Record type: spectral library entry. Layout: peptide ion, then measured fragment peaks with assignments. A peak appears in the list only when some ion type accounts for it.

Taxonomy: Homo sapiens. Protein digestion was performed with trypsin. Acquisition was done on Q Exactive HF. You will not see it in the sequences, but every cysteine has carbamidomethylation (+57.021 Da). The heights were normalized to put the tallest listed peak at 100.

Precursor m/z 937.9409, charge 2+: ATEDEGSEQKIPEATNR
#1 (227.102,6) internal PE
#2 (269.125,10) internal ATN-H2O
#3 (284.123,7) b3-H2O
#4 (287.135,8) internal ATN
#5 (298.139,7) internal PEA
#6 (461.247,11) y4
#7 (670.315,4) y6-NH3
#8 (687.341,100) y6
#9 (729.865,4) y13++
#10 (800.424,18) y7
#11 (928.522,9) y8
#12 (1056.574,8) y9
#13 (1170.529,7) b11-H2O
#14 (1185.613,5) y10
#15 (1188.536,24) b11
#16 (1329.684,6) y12
Estimated probability: 0.99

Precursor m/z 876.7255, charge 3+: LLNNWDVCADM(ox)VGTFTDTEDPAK
#1 (199.180,42) a2
#2 (201.124,12) y2-NH3
#3 (218.151,12) y2
#4 (221.128,13) internal TF-CO
#5 (227.175,39) b2
#6 (229.094,16) internal NN
#7 (249.124,12) internal TF
#8 (263.070,17) internal DM(ox)
#9 (315.202,78) y3
#10 (334.106,17) internal ADM(ox)
#11 (347.102,24) internal CAD
#12 (430.230,25) y4
#13 (494.135,25) internal CADM(ox)
#14 (641.339,17) b5
#15 (660.317,32) y6
#16 (756.370,15) b6
#17 (775.346,30) y7
#18 (838.406,23) b7-NH3
#19 (855.436,15) b7
#20 (1023.459,46) y9
#21 (1124.513,32) y10
#22 (1163.516,43) y11-H2O
#23 (1181.530,100) y11
#24 (1201.527,17) b10
Estimated probability: 0.99